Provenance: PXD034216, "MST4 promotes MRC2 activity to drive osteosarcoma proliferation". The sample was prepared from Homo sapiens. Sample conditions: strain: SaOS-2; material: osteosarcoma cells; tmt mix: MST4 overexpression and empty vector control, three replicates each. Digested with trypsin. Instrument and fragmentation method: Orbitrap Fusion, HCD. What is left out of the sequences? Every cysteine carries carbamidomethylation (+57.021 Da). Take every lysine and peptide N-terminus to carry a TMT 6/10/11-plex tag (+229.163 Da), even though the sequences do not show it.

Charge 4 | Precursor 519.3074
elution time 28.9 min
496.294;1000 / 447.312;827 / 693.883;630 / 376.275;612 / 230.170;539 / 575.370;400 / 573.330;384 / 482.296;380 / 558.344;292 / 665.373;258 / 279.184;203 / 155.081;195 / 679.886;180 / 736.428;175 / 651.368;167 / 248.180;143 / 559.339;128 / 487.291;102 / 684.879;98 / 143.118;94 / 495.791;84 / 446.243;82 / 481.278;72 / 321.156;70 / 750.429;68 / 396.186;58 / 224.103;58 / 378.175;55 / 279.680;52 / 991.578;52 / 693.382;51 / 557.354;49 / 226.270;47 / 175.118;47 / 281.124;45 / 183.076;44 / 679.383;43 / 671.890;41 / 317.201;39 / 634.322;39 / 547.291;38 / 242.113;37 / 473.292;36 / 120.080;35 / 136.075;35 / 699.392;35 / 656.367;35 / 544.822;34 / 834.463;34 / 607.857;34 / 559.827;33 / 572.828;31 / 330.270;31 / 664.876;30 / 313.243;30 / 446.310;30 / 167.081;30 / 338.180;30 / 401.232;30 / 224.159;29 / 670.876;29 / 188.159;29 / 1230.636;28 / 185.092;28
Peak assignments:
y1: 376.275
y2: 447.312
y2^2: 224.159
y3: 575.370
b1: 317.201
b2: 446.243
b3: 547.291
b4: 634.322
b5: 991.578
b5^2: 496.294
b6^2: 544.822
b7^2: 573.330
b9^2: 665.373
b10^2: 693.883
b11^2: 750.429
y3-17: 558.344
b5-18^2: 487.291
b9-18^2: 656.367
b10-18^2: 684.879
internal PG: 155.081
internal PS-18: 167.081
internal PS: 185.092
internal GPS-18: 224.103
internal GPS: 242.113
internal PGPSG: 396.186
intact tag: 230.170
Call: SETSKPGPSGLQAK
Confidence: secure, 99%
Modifications: only the fixed ones
Precursor mass error: -1.6 ppm
Explained intensity: 69%
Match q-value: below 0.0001
Protein: E3 ubiquitin-protein ligase TRIP12 (TRIP12, Q14669)
Organism: Homo sapiens
Measured neutral mass: 2073.200 Da